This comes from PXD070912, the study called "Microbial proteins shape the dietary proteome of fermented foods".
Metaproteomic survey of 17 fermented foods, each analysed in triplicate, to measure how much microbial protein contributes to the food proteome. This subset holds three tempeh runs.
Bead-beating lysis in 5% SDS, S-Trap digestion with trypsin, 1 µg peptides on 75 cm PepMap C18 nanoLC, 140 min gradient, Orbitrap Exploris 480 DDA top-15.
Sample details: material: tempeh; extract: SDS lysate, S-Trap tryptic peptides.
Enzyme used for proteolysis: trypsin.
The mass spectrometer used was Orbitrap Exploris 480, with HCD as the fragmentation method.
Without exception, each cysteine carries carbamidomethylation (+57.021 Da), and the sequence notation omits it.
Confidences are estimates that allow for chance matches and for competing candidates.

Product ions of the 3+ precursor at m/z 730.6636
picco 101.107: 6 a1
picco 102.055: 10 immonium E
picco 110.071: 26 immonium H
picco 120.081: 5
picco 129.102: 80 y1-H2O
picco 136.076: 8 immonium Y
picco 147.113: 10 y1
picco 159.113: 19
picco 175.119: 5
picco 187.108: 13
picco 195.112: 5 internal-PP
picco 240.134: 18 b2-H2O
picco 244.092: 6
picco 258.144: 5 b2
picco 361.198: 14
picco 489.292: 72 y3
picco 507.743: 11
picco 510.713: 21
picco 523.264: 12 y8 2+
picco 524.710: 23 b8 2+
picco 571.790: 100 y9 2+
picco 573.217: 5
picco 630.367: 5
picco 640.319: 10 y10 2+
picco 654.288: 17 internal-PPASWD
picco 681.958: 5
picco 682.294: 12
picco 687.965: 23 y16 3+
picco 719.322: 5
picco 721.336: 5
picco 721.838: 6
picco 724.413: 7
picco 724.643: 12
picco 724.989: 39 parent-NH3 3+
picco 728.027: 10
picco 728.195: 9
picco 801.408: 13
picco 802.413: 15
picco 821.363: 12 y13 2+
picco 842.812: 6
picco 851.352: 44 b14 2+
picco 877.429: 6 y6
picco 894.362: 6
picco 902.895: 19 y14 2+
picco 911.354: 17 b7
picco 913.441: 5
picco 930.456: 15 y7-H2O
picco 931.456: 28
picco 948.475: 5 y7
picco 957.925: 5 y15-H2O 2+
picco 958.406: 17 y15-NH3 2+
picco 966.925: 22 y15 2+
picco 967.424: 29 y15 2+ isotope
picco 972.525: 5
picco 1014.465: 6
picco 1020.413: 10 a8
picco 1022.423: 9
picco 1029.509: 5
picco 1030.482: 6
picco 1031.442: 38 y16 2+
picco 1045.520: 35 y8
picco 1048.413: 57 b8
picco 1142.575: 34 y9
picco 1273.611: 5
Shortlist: {"KEQYSCDHPPASWDWRK": "99%"}
PTMs: only the fixed ones | Formula: C97H136N28O29S | Matched intensity: 75% | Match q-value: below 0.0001 | Precursor neutral mass: 2188.969 Da | Residues the ladder does not order: S5-D7, S12-D14, W15-R16